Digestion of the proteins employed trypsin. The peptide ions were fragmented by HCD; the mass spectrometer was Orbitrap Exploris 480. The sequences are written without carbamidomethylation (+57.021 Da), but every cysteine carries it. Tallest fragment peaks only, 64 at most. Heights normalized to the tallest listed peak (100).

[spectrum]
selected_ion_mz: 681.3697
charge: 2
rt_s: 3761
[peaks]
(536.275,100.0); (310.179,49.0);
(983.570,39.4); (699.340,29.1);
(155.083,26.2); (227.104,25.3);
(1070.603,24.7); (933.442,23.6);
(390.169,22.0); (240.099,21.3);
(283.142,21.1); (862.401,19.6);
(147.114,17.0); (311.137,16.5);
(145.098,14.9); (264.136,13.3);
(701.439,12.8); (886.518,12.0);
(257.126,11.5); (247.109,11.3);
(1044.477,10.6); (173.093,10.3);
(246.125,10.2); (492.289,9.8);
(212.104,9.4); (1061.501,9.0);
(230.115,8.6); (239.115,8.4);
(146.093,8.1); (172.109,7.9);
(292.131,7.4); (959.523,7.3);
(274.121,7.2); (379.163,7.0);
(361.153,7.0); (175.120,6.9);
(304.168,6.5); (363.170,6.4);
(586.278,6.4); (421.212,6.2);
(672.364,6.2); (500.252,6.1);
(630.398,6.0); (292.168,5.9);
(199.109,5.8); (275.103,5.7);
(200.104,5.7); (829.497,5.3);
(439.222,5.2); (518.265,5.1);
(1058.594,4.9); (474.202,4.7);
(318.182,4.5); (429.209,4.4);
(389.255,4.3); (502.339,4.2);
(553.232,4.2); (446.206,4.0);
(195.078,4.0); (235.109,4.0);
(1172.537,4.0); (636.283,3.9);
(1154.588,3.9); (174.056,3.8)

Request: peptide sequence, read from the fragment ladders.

The precursor at m/z 681.3697 with charge 2+ has a neutral mass of 1360.725 Da.

We read the y series from the C-terminus, starting from water plus a proton (19.018):
y1 175.120: +156.102 = R
y3 389.255: +214.135 = perhaps L/I + T (order unknown)
y4 502.339: +113.084 = L/I
y5 630.398: +128.059 = Q
y6 701.439: +71.041 = A
y7 829.497: +128.058 = Q
y8 886.518: +57.021 = G
y9 983.570: +97.052 = P
y10 1070.603: +87.033 = S
Whole peptide (MH+) minus the last y ion: 291.13 = perhaps Q + Y (order unknown)

b ions read from the N-terminal end; the starting point is a proton (1.007):
b2 292.131: +291.124 = perhaps Q + Y (order unknown)
b3 379.163: +87.032 = S

Result: (291.124 Da)SPGQAQL(214.135 Da)R, incomplete where a mass is shown. Read L as L or I.

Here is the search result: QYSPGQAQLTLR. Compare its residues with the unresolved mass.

- QY: calculated 291.122, observed 291.124
- TL: calculated 214.132, observed 214.135
Total: 1360.710 Da calculated, 1360.725 Da from the precursor.

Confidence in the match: 0.90
Labelled peaks: 983.57 = y9, 1070.60 = y10, 283.14 = PGQ internal, 264.14 = a2, 701.44 = y6, 886.52 = y8, 257.13 = GQA internal, 492.29 = y9^2+, 292.13 = b2, 274.12 = b2-H2O, 379.16 = b3, 361.15 = b3-H2O, 175.12 = y1, 672.36 = precursor-H2O^2+, 630.40 = y5, 275.10 = b2-NH3, 829.50 = y7, 389.26 = y3, 502.34 = y4